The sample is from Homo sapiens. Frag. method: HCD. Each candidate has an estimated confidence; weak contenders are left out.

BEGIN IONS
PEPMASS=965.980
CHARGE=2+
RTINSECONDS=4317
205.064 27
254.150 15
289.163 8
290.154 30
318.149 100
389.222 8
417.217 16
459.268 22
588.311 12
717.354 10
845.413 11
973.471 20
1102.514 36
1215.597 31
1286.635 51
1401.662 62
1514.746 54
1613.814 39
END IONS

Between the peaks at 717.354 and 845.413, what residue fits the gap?
gap=128.059; residue=glutamine (Q); residue mass=128.059

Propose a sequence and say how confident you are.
{"M[Oxidation]GIVLDALEQQEEGINR": "near certain, 99%"}

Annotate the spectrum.
b2 (205.064), b3-CH4SO (254.150), y2 (289.163), a3 (290.154), b3 (318.149), a4 (389.222), b4 (417.217), y4 (459.268), y5 (588.311), y6 (717.354), y7 (845.413), y8 (973.471), y9 (1102.514), y10 (1215.597), y11 (1286.635), y12 (1401.662), y13 (1514.746), y14 (1613.814)